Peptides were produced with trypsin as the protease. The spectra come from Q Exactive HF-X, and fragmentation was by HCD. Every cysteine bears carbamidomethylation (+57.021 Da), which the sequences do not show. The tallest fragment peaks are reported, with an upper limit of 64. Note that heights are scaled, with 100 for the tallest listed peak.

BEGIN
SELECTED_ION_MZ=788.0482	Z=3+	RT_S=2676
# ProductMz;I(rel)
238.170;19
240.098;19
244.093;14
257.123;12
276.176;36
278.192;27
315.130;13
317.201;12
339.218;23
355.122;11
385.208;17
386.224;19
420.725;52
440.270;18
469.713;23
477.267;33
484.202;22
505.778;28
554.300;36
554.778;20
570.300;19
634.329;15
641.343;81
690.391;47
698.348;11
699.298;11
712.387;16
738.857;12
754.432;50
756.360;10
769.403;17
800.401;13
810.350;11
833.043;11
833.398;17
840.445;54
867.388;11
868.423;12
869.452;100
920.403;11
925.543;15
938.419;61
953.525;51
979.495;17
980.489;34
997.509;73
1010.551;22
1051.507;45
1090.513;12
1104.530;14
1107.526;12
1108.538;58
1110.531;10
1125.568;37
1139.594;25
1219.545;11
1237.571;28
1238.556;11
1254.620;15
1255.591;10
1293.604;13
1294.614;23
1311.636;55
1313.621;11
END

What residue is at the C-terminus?
Lysine, symbol K.

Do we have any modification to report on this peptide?
Yes. Mods: phosphorylation on S1, a heavy SILAC label on R4 and a SILAC label on K22.

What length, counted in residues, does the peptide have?
A total of 22 residues.

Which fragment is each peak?
- y2 +SK(+4), 238.17
- y3 +T, 339.22
- y4 +T, 440.27
- y5 +N, 554.30
- y6 +S, 641.34
- y7 +L, 754.43
- y8 +D, 869.45
- y9 +Q, 997.51
- y10 +Q, 1125.57
- y11 +E, 1254.62
- y12 +G, 1311.64
- b4, 484.20
- b7 +PTQ, 810.35
- b8 +G, 867.39
- b9 +A, 938.42
- b9 2+, 469.71
- b10 +L, 1051.51
- b11 +G, 1108.54
- b12 +E, 1237.57
- y9-H2O, 979.50
- y9-NH3, 980.49
- y10-NH3 2+, 554.78
- y12-H2O, 1293.60
- y12-NH3, 1294.61
- b4-H3PO4, 386.22
- b7-H3PO4, 712.39
- b8-H3PO4, 769.40
- b8-H3PO4 2+, 385.21
- b9-H3PO4, 840.45
- b9-H2O, 920.40
- b9-H3PO4 2+, 420.73
- b10-H3PO4, 953.53
- b10-H3PO4 2+, 477.27
- b11-H3PO4, 1010.55
- b11-H2O, 1090.51
- b11-H3PO4 2+, 505.78
- b12-H3PO4, 1139.59
- b12-H2O, 1219.55
- b12-H3PO4 2+, 570.30
- b13-H3PO4 2+, 634.33
- b14-H3PO4 2+, 698.35
- internal QD, 244.09
- internal QQ, 257.12
- internal GEQ, 315.13
- internal PGR(+6), 317.20

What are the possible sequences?
S(ph)PGR(+6)PTQGALGEQQDLSNTTSK(+4)
Probability: 0.99

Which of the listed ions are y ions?
y2, y3, y4, y5, y6, y7, y8, y9, y10, y11 and y12.

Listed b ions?
b4, b7, b8, b9, b10, b11 and b12.

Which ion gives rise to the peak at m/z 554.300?
At m/z 554.300: y5, corresponding to the last 5 residues (NTTSK), charge 1+.

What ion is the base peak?
At m/z 869.452 the ion is y8, which denotes the last 8 residues (DLSNTTSK), charge 1+.